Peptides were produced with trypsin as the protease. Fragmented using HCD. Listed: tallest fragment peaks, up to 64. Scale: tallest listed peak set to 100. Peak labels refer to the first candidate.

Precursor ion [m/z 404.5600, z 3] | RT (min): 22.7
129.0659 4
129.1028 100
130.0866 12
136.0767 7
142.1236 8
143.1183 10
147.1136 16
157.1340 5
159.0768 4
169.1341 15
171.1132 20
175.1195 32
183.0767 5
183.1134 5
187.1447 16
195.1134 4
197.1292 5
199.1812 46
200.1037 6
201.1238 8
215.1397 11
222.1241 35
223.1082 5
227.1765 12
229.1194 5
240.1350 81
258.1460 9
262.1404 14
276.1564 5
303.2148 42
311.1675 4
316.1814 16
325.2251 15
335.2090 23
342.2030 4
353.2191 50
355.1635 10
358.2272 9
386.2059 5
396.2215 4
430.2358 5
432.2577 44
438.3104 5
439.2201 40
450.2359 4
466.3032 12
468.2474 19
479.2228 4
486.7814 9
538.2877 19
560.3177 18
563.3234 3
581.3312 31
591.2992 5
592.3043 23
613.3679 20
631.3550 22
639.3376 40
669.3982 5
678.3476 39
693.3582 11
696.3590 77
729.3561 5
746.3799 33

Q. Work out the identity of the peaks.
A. 175.12: y1 +R, 303.21: y2 +K, 432.26: y3 +E, 560.32: y4 +Q, 631.36: y5 +A, 316.18: y5^2, 746.38: y6 +D, 430.24: y7^2 +I, 486.78: y8^2 +I, 240.14: b2 +[-17.0265]-QK, 353.22: b3 +I, 466.30: b4 +I, 581.33: b5 +D, 729.36: y6-17, 222.12: b2-18, 223.11: b2-17, 335.21: b3-18, 563.32: b5-18, 325.23: a3, 438.31: a4, 199.18: II-28 internal, 200.10: AQ internal, 201.12: ID-28 internal, 227.18: II internal, 229.12: ID internal, 258.15: EK internal, 342.20: IID internal, 386.21: QEK internal

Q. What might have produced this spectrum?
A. [-17.0265]-QKIIDAQEKR 90%